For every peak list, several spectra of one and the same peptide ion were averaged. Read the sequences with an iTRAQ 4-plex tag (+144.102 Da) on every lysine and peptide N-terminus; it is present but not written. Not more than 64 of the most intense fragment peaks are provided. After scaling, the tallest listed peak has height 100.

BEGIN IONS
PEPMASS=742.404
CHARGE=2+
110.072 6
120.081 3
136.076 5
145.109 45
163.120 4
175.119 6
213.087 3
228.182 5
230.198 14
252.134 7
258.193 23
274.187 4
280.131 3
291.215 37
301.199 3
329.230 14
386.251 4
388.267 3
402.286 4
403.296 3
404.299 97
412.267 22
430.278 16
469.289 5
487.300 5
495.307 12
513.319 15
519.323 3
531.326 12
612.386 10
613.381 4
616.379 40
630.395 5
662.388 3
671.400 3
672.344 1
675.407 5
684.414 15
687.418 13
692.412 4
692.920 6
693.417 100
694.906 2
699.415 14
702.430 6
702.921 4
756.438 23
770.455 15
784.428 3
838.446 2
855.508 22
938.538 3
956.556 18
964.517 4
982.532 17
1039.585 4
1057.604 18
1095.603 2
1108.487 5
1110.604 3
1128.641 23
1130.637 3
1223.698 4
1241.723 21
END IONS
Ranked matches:
* LATTVS[+79.9663]APDLK: 99%
Mods: phosphorylation on S6
Molecular formula: C57[13C]6H111N14[15N]2O22P
Calculated mass: 1482.7938 Da
Matched intensity: 79%
Backbone bonds with an ion: 10 of 10
Identified fragments: 291.215 [y1]; 404.299 [y2]; 519.323 [y3]; 616.379 [y4]; 687.418 [y5]; 258.193 [b1]; 329.230 [b2]; 430.278 [b3]; 531.326 [b4]; 630.395 [b5]; 274.187 [y1-17]; 756.438 [y6-98]; 855.508 [y7-98]; 956.556 [y8-98]; 1057.604 [y9-98]; 1128.641 [y10-98]; 412.267 [b3-18]; 513.319 [b4-18]; 612.386 [b5-18]; 699.415 [b6-98]; 770.455 [b7-98]; 982.532 [b9-98]; 230.198 [a1]; 402.286 [a3]; 693.417 [precursor-98^2+]; 213.087 [PD internal]; 145.109 [cleaved tag]; 613.381 [b5-18 M+1]

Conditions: This one is from Mus musculus. The fragmentation method was HCD.